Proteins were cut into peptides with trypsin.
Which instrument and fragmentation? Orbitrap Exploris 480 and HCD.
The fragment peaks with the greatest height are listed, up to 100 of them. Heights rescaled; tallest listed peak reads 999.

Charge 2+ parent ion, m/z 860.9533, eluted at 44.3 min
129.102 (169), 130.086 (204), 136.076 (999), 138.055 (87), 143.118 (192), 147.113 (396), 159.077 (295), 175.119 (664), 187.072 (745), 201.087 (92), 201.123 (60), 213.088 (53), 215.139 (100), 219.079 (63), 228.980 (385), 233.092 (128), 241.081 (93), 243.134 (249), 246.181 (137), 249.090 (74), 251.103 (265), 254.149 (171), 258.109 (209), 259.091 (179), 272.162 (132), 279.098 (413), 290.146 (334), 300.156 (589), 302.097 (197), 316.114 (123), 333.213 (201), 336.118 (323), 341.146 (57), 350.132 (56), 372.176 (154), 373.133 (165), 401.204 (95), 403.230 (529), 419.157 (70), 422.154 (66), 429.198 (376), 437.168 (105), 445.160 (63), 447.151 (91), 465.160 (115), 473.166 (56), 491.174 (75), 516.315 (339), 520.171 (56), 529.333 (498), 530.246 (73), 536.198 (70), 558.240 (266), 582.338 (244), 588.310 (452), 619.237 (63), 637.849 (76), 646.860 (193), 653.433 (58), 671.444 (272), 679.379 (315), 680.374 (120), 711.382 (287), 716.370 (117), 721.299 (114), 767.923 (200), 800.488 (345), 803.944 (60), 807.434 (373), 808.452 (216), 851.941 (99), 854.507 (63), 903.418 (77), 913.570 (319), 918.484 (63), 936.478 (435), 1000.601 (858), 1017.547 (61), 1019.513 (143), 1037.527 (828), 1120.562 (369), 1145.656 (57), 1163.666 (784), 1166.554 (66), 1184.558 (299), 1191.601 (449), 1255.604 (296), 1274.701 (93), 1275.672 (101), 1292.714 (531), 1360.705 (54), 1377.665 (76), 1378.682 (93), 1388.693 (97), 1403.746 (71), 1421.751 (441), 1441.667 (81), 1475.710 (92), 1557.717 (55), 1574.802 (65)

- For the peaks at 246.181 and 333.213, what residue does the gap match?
  The observed gap, 87.032, agrees with the residue mass of serine (S), 87.032.

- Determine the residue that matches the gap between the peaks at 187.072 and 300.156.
  A gap of 113.084 fits leucine or isoleucine (L/I), residue mass 113.084.

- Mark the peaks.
  y1 +K = 147.11, y2 +V = 246.18, y3 +S = 333.21, y6 +KPI = 671.44, y7 +E = 800.49, y8 +I = 913.57, y9 +S = 1000.60, y10 +Y = 1163.67, y10^2 = 582.34, y11 +E = 1292.71, y11^2 = 646.86, y12 +E = 1421.75, y12^2 = 711.38, y13^2 +L = 767.92, b2 +DA = 187.07, b3 +L = 300.16, b4 +E = 429.20, b5 +E = 558.24, b6 +Y = 721.30, b12 = 1388.69, b14 +SV = 1574.80, y1-H2O = 129.10, y1-NH3 = 130.09, y6-H2O = 653.43, y10-H2O = 1145.66, y11-H2O = 1274.70, y11-NH3 = 1275.67, y11-H2O^2 = 637.85, y12-H2O = 1403.75, b8-H2O = 903.42, a2 = 159.08, a3 = 272.16, a4 = 401.20, a5 = 530.25, a12 = 1360.71, parent-H2O^2 = 851.94, int SI = 201.12, int LE-CO = 215.14, int YS-H2O = 233.09, int EE-H2O = 241.08, int LE = 243.13, int YS = 251.10, int EE = 259.09, int LEE = 372.18, int EEY = 422.15, imm. Y = 136.08

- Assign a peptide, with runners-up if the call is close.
  1. DALEEYSIEKPISVK 0.99

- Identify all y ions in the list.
  y1, y2, y3, y6, y7, y8, y9, y10, y11, y12 and y13.

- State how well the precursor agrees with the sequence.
  With a calculated m/z of 860.9538, the error comes to -0.6 ppm.

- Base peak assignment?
  That peak, m/z 136.076, is imm. Y: the immonium ion of tyrosine.